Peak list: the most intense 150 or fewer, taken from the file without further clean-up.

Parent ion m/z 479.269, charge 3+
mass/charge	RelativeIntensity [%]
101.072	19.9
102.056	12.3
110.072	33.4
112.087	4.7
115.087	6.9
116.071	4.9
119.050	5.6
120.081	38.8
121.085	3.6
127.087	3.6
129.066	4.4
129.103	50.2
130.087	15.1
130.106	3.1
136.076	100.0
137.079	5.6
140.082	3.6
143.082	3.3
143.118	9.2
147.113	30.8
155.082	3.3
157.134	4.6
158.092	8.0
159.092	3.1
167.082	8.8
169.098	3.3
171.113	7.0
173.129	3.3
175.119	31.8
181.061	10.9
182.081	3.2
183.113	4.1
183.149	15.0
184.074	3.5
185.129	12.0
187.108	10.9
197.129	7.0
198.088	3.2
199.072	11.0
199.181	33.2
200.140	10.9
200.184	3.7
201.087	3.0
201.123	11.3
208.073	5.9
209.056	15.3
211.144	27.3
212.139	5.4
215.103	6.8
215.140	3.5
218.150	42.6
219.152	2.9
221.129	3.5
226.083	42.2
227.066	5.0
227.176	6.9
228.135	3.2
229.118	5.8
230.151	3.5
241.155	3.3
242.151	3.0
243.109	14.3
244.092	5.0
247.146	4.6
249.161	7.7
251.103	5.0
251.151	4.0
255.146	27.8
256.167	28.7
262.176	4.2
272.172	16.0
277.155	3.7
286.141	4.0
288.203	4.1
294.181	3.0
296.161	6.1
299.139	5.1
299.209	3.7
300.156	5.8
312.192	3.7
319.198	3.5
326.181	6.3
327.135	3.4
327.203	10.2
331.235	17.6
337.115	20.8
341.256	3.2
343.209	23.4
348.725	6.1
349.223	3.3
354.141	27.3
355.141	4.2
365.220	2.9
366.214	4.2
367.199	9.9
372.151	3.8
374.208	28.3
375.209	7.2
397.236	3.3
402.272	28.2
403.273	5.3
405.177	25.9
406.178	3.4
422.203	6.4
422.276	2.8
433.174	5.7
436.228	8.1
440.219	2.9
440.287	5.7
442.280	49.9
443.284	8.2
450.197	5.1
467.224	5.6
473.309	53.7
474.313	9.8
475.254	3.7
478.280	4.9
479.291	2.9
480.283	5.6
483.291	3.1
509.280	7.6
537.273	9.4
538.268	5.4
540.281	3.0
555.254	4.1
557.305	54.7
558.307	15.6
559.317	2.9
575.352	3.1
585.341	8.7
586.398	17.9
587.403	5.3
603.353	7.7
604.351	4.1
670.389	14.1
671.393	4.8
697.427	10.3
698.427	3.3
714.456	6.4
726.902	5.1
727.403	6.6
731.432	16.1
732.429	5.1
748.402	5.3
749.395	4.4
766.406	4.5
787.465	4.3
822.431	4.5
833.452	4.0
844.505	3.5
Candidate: KTPLYYIDVAPR
Confidence in the match: 0.99
Mods: none
Chemical formula: C68H106N16O18
Calculated monoisotopic mass: 1434.7871 Da
Share of listed intensity explained: 31%
Source protein: Glycogen debranching enzyme (NCU00743, Q7SED5)
Position in protein: 128-139
Observed mass: 1434.785 Da
Interpreted peaks: 112.087 (Imm-R-NH3), 136.076 (Imm-Y), 137.079 (Imm-Y+i), 158.092 (y1-NH3), 175.119 (y1), 212.139 (b2-H2O), 230.151 (b2), 255.146 (y2-NH3), 272.172 (y2), 286.141 (int. DVA), 294.181 (int. TPL-H2O), 299.209 (a3), 312.192 (int. TPL), 326.181 (y3-NH3), 327.203 (b3), 343.209 (y3), 374.208 (int. PLY), 375.209 (int. PLY+i), 422.276 (b4-H2O), 440.219 (int. LYY), 440.287 (b4), 442.280 (y4), 443.284 (y4+i), 475.254 (int. TPLY), 537.273 (int. PLYY), 540.281 (y5-NH3), 557.305 (y5), 558.307 (y5+i), 575.352 (a5), 585.341 (b5-H2O), 603.353 (b5), 604.351 (b5+i), 670.389 (y6), 671.393 (y6+i), 748.402 (b6-H2O), 749.395 (b6-NH3), 833.452 (y7)

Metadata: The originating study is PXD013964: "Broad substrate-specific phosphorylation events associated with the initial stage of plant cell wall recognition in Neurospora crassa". The sample is from Neurospora crassa. Experimental condition: strain: FGSC 2489; genotype: wild type; medium: Vogel's salts, pre-grown on 2% sucrose; treatment: D-galacturonic acid + L-rhamnose; dose: 1 mM each; time: 2 minute. Protease used: trypsin. Mass spectrometer: Q Exactive.